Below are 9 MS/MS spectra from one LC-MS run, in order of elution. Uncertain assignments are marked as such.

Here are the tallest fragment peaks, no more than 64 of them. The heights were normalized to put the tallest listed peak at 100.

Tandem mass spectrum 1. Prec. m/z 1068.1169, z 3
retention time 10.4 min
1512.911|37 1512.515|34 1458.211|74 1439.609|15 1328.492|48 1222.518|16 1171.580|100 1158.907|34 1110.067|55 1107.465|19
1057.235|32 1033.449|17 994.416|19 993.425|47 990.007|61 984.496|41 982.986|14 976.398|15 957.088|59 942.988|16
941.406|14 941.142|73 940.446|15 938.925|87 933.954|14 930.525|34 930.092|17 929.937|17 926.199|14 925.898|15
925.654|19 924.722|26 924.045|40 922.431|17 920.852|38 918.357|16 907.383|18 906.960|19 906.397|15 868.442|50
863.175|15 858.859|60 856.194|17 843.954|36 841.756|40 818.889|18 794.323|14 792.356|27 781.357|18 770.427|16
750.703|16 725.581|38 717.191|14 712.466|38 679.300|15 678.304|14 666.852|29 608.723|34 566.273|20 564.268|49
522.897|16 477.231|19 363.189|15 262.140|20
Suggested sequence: GGGSGIHTNSNNNNNSNNNNNNSNNNSNTDK
Match confidence: 90%
Alternative assignments: nothing close
Fragment ions: 564.268 is y5, 993.425 is y9, 792.356 is y7, 566.273 is b7, 262.140 is y2, 1107.465 is y10, 477.231 is y4, 781.357 is b9, 363.189 is y3, 976.398 is y9-17, 906.397 is y8, 678.304 is y6

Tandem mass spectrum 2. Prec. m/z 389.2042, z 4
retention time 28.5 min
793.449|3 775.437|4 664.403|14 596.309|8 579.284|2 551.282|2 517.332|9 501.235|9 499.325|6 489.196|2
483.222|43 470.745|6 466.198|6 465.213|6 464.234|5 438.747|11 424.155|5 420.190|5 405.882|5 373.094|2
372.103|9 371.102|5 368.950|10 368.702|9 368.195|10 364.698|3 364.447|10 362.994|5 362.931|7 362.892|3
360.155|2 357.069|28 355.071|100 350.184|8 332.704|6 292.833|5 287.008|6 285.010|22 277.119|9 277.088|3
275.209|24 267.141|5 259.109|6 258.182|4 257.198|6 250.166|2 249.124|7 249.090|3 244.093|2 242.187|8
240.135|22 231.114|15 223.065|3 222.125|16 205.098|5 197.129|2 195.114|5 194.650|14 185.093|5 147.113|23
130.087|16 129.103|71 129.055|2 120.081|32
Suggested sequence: EKQDLM(ox)EFEIKK
Match confidence: 99%
Alternative assignments: nothing close
Fragment ions: 129.103 is y1-18, 483.222 is b4-18, 120.081 is immonium F, 275.209 is y2, 147.113 is y1, 240.135 is b2-18, 130.087 is y1-17, 664.403 is y5, 194.650 is y3^2+, 438.747 is y7-64^2+, 368.195 is b3-18, 501.235 is b4, 517.332 is y4, 596.309 is b5-18, 470.745 is y7^2+, 332.704 is y5^2+, 499.325 is y4-18, 257.198 is y2-18, 185.093 is b3-17^2+, 424.155 is internal M(ox)EF, 775.437 is y6-18, 258.182 is y2-17, 793.449 is y6, 250.166 is y4-18^2+

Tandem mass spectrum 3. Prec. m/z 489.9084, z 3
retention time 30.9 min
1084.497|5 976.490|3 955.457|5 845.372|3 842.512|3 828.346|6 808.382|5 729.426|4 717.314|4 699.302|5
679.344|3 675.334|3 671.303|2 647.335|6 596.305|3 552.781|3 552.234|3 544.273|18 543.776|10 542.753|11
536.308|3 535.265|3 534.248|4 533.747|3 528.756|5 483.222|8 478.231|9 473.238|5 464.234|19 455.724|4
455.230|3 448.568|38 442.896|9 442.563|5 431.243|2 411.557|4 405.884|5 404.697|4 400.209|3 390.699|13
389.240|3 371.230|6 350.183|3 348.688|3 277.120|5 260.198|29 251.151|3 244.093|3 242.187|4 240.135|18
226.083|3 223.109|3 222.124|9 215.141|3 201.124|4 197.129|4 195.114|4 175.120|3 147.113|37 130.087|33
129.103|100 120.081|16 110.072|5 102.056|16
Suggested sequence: unassigned

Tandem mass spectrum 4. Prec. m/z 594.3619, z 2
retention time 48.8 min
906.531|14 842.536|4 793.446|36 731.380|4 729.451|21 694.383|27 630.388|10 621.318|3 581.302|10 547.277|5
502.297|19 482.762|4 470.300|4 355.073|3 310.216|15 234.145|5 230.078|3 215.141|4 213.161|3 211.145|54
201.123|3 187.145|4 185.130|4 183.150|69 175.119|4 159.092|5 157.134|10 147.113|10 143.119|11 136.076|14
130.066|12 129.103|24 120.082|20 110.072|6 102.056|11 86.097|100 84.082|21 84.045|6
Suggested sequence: LAPLVLSM(ox)ISK
Match confidence: 98%
Alternative assignments: nothing close
Fragment ions: 86.097 is immonium L/I, 183.150 is internal PL-28, 211.145 is internal PL, 793.446 is y7, 694.383 is y6, 129.103 is y1-18, 84.082 is immonium K-17, 729.451 is y7-64, 502.297 is y9^2+, 310.216 is internal PLV, 906.531 is y8, 581.302 is y5, 157.134 is a2, 147.113 is y1, 234.145 is y2, 185.130 is b2, 470.300 is y9-64^2+, 842.536 is y8-64, 201.123 is internal LS, 213.161 is internal LV

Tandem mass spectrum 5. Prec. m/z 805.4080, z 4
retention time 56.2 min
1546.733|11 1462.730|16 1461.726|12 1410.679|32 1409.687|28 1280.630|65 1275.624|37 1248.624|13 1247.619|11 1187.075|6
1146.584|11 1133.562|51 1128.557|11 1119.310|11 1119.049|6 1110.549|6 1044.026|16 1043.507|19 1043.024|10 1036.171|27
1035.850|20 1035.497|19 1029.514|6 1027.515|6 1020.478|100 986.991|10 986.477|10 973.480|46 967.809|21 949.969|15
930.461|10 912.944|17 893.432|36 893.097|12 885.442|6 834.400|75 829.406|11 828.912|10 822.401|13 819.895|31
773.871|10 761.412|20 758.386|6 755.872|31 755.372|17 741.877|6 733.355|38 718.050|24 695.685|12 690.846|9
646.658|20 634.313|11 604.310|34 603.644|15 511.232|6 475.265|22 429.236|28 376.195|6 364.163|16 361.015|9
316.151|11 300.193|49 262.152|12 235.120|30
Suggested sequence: unassigned

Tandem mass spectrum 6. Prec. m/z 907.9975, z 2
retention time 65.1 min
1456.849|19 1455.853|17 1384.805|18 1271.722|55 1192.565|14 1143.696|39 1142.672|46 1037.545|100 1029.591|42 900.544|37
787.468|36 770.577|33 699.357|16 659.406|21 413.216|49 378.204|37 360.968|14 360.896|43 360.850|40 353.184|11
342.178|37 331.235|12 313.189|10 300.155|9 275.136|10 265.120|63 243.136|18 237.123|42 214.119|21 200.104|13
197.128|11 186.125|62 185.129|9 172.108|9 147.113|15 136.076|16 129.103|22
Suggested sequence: unidentified

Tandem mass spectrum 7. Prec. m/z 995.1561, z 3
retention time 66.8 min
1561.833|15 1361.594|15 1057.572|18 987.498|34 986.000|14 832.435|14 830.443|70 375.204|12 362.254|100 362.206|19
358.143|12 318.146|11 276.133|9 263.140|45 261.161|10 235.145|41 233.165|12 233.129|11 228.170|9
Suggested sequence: unknown

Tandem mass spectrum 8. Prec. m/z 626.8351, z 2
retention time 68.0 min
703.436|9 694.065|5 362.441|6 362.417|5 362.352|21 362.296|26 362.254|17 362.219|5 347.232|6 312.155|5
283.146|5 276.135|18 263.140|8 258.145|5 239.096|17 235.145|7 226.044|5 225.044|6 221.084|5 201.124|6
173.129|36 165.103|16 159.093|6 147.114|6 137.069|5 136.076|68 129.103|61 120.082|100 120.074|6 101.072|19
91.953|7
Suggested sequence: no reliable match

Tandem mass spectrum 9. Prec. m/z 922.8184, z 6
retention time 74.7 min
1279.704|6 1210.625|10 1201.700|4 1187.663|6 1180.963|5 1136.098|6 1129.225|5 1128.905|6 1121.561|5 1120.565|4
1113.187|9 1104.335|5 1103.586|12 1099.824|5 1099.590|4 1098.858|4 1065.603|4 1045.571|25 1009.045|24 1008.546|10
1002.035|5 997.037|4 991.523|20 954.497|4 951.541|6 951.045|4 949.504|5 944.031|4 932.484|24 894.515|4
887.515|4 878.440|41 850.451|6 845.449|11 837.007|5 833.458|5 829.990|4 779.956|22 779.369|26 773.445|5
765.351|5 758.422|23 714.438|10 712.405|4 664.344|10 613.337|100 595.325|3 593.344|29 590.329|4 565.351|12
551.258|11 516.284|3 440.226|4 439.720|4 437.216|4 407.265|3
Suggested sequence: no confident match

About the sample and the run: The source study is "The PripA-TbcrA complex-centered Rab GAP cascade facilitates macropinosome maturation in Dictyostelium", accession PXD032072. Origin (species): Dictyostelium discoideum. Proteolytic enzyme: trypsin. Note that the data were acquired on Q Exactive with HCD fragmentation.